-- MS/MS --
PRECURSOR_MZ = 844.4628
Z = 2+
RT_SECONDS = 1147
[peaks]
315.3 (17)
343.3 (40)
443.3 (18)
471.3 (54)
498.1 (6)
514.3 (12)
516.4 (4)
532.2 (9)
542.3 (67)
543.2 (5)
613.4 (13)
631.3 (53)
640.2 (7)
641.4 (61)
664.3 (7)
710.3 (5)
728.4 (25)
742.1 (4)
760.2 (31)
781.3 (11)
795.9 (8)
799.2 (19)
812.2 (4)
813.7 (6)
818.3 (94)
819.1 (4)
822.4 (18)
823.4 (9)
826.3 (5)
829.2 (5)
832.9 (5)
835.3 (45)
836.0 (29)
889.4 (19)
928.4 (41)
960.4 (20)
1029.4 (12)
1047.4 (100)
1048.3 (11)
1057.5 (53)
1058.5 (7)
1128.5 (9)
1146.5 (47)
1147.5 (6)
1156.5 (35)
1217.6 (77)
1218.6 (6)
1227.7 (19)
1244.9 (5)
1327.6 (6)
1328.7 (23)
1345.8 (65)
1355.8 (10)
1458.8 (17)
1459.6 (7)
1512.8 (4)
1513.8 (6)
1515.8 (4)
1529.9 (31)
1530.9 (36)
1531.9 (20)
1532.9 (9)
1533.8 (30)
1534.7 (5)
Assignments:
532.2  y5
631.3  y6
760.2  y7
889.4  y8
960.4  y9
1047.4  y10
1146.5  y11
1217.6  y12
1345.8  y13
343.3  b1
471.3  b2
542.3  b3
641.4  b4
728.4  b5
928.4  b7
1057.5  b8
1156.5  b9
1227.7  b10
1355.8  b11
1513.8  b13
1128.5  y11-H2O
1327.6  y13-H2O
664.3  y13-H2O++
710.3  b5-H2O
781.3  b6-H2O
315.3  a1
443.3  a2
514.3  a3
613.4  a4
835.3  parent-H2O++
543.2  b3 isotope
1048.3  y10 isotope
1058.5  b8 isotope
1147.5  y11 isotope
1218.6  y12 isotope
Candidates:
  [TMT6plex]-LQAVSAEEVAQTGR (0.99)
Elemental formula: C68[13C]4H123N20[15N]O25
Error: +0.4 ppm
Share of listed intensity explained: 70%
Protein's organism: Mus musculus
Order taken from the database: T12-G13

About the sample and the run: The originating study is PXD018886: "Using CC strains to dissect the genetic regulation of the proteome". Source species: Mus musculus. Liver lysed in urea/EPPS, reduced, alkylated, Lys-C/trypsin digested, TMT11plex labelled with pooled reference channel, basic pH reversed-phase fractionation (12 of 24 fractions), nanoLC on Accucore C18, Orbitrap Fusion Lumos SPS-MS3. Sample details: material: liver; strain: Collaborative Cross inbred strains (mixed); mixed: 10 Collaborative Cross mice of both sexes plus pooled reference channel. Protein cleavage by trypsin. Peptides were fragmented with CID and the spectra were recorded on Orbitrap Fusion Lumos. The fragment scans are low resolution (about ±0.5 m/z).